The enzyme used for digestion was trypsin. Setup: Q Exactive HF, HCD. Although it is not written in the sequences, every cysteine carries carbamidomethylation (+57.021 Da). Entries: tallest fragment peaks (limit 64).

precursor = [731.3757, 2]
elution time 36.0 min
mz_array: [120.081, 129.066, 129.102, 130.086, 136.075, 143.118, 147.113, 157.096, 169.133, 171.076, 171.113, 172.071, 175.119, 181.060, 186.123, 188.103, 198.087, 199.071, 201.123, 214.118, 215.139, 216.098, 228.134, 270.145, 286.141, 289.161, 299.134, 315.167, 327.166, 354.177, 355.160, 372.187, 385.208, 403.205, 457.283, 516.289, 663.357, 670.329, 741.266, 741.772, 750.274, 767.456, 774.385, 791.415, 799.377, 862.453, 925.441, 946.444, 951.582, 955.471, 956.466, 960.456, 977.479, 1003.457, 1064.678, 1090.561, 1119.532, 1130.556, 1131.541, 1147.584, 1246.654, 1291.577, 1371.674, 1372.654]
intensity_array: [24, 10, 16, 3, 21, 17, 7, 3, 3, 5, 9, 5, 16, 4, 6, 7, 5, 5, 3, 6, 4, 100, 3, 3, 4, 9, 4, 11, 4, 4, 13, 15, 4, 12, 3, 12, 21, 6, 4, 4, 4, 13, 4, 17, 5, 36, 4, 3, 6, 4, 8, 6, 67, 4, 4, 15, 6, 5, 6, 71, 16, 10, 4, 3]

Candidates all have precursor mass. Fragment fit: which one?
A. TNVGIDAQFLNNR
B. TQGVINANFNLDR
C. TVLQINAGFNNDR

Answer: A

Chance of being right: 0.99
Annotated peaks: y1 175.119; y2 289.161; y3 403.205; y4 516.289; y5 663.357; y6 791.415; y7 862.453; y8 977.479; y9 1090.561; y10 1147.584; y11 1246.654; b2 216.098; b3 315.167; b4 372.187; y6-NH3 774.385; y8-NH3 960.456; y10-NH3 1130.556; b2-H2O 198.087; b2-NH3 199.071; b4-H2O 354.177; b4-NH3 355.160; a2 188.103; internal VG-CO 129.102; internal GI-CO 143.118; internal VG 157.096; internal GI 171.113; internal NV-CO 186.123; internal NV 214.118; internal LN 228.134; internal GID 286.141; internal VGID 385.208; immonium F 120.081